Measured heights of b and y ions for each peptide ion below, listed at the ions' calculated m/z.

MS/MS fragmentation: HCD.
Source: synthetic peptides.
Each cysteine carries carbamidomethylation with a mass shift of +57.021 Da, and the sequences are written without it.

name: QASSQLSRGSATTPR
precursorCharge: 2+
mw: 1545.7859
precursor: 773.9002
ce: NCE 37
mass: [175.119,200.103,272.172,374.167,587.320,630.836,689.358,1174.581]
height: [1.000,0.537,0.817,0.154,0.161,0.126,0.818,0.149]
label: ["y1","b2","y2","b4","y11++","y12++","y7","b12"]

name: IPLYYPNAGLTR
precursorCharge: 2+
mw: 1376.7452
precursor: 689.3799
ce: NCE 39
mass: [175.119,211.144,276.167,324.228,364.706,389.251,446.272,487.292,517.309,631.352,650.355,728.405,891.468,1054.532,1167.616,1264.668]
height: [0.125,0.838,0.027,0.070,0.028,0.010,0.040,0.041,0.056,0.065,0.006,1.000,0.441,0.579,0.295,0.077]
label: ["y1","b2","y2","b3","y7++","y3","y4","b4","y5","y6","b5","y7","y8","y9","y10","y11"]

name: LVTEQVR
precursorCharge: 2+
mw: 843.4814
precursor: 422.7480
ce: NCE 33
mass: [175.119,213.160,274.187,402.246,531.289,632.336,731.405]
height: [0.174,0.131,0.037,0.123,0.123,1.000,0.130]
label: ["y1","b2","y2","y3","y4","y5","y6"]

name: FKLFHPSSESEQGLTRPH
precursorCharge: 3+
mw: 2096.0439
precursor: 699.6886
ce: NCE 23
mass: [156.077,253.130,255.643,276.171,312.185,340.696,389.255,404.725,409.231,429.237,469.246,510.278,512.762,536.323,537.274,577.283,580.790,620.799,623.362,645.312,664.315,673.382,680.384,709.341,712.842,737.852,781.371,794.394,808.442,844.918,854.906,911.448,922.968,937.485,971.495,975.495,1024.517,1073.542,1160.573,1289.616,1424.676]
height: [0.144,0.274,0.014,0.316,0.043,0.066,0.132,0.198,0.088,0.027,0.052,0.392,0.087,0.091,0.079,0.021,0.122,0.041,0.180,0.342,0.039,0.489,0.782,0.596,1.000,0.217,0.320,0.209,0.237,0.058,0.223,0.553,0.194,0.035,0.044,0.020,0.037,0.073,0.027,0.097,0.036]
label: ["y1","y2","y4++","b2","y5++","y6++","b3","y7++","y3","b7++","y8++","y4","y9++","b4","b9++","y10++","b10++","y11++","y5","b11++","y12++","b5","y6","b12++","y13++","b13++","y14++","b14++","y7","b15++","y15++","y16++","b16++","y8","b17++","y17++","y9","b9","b10","b11","y13"]

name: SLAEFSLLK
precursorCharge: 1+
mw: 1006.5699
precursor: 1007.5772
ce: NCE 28
mass: [147.113,201.123,260.197,272.160,373.281,401.203,460.313,548.271,607.381,635.304,736.424,748.388,807.461,861.472,920.545]
height: [0.108,0.167,0.195,0.212,0.496,0.573,1.000,0.464,0.908,0.708,0.390,0.610,0.423,0.398,0.056]
label: ["y1","b2","y2","b3","y3","b4","y4","b5","y5","b6","y6","b7","y7","b8","y8"]

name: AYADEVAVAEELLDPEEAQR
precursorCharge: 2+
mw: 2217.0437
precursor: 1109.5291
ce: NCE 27
mass: [175.119,649.283,720.320,729.353,819.388,844.380,957.464,1070.548,1199.590,1328.633,1399.670,1498.738,1569.776]
height: [0.171,0.155,0.304,1.000,0.389,0.586,0.323,0.338,0.192,0.258,0.590,0.239,0.286]
label: ["y1","b6","b7","y6","b8","y7","y8","y9","y10","y11","y12","y13","y14"]